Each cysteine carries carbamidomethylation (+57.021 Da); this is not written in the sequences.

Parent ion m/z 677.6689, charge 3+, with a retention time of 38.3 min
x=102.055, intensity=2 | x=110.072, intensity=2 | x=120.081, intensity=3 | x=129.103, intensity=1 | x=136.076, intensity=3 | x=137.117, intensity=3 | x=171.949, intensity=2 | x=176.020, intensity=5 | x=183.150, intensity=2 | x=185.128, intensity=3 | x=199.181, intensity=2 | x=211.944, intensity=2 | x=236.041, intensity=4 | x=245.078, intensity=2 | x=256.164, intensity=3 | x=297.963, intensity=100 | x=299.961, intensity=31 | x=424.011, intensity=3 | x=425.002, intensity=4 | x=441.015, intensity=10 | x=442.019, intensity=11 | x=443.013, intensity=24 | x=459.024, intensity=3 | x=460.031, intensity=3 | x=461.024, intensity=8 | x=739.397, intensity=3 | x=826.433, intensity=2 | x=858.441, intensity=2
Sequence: EDAPIGPHLQSM(+15.99)PSEQIR(+10.01) - 55%
Measured neutral mass: 2029.985 Da
Peak labels: 739.397 is y(6) | 185.128 is y(1) | 110.072 is immonium H | 858.441 is y(15)++ | 245.078 is b(2) | 102.055 is a(1)

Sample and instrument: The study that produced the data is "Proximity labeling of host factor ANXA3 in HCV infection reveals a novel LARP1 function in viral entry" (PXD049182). Recorded for this sample: organism: Homo sapiens; hepatitis C virus; strain: Huh7.5; material: cell lysate streptavidin pull-down; extract: biotinylated proteins, streptavidin enrichment, in-gel trypsin digest. Proteins were proteolysed with trypsin. MS/MS on Q Exactive, fragmentation by HCD.